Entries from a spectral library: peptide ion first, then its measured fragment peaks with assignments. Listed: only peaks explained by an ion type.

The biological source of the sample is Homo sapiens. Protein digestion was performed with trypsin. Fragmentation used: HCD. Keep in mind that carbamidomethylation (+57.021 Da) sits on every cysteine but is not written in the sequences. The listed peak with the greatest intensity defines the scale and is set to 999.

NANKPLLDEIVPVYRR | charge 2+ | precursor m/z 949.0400
	136.076  69 [imm Y]
	158.092  102 [a2]
	175.119  338 [y1]
	185.165  82 [IV-28 internal]
	186.088  243 [b2]
	213.160  107 [IV internal]
	229.119  63 [LD internal]
	243.146  167 [NK internal]
	300.131  75 [b3]
	411.199  75 [b4-17]
	516.299  74 [y8(2+)]
	673.378  178 [y5-17]
	690.404  162 [y5]
	735.429  301 [y12(2+)]
	751.447  59 [b7]
	799.474  145 [y13(2+)]
	849.448  64 [b8-17]
	856.501  101 [y14(2+)]
	866.475  268 [b8]
	902.556  68 [y7]
	940.031  176 [precursor-18(2+)]
	940.526  999 [precursor-17(2+)]
	1014.578  105 [y8-17]
	1031.601  443 [y8]
	1129.605  96 [y9-17]
	1146.629  109 [y9]
	1207.677  93 [b11]
	1452.824  277 [y12-17]
	1469.849  256 [y12]
	1722.955  82 [b15]
Confidence: 0.99